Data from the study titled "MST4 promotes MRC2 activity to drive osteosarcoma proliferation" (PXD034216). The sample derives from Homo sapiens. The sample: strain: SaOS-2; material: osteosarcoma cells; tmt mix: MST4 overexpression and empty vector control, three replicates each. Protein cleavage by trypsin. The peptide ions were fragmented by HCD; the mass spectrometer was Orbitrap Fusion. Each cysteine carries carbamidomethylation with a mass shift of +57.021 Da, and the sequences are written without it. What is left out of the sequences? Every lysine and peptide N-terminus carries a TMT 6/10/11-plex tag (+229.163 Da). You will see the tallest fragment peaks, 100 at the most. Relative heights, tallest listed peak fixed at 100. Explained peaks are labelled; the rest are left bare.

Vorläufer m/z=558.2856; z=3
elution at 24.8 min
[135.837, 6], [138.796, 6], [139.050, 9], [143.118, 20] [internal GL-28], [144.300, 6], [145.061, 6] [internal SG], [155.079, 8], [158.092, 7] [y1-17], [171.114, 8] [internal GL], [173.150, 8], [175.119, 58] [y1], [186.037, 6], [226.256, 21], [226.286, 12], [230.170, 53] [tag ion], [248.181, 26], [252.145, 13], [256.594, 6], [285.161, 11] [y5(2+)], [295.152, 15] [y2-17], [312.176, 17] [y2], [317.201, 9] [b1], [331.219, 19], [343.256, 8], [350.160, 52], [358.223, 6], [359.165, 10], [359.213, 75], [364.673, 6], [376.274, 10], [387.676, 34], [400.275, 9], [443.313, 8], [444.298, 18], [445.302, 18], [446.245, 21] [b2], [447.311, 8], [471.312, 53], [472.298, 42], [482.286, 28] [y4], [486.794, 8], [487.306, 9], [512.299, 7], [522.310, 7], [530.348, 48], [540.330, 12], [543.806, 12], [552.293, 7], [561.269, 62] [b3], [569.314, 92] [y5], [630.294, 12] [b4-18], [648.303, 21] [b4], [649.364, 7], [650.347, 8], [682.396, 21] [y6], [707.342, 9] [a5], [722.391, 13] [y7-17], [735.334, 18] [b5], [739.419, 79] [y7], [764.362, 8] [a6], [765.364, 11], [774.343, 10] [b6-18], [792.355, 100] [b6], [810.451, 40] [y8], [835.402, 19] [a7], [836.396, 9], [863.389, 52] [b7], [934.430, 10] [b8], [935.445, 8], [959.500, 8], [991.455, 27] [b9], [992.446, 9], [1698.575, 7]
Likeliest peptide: SEDSSGAAGLSGLHR (confidence 99%)
Molecular formula: C65[13C]4H114N21[15N]O26; Calculated mass: 1671.8379 Da; Cleavages seen: 13 of 14; Protein: Protein polybromo-1 (PBRM1, Q86U86); Taxon: Homo sapiens; Measured neutral mass: 1671.835 Da; Stretches of unproven order: G12-L13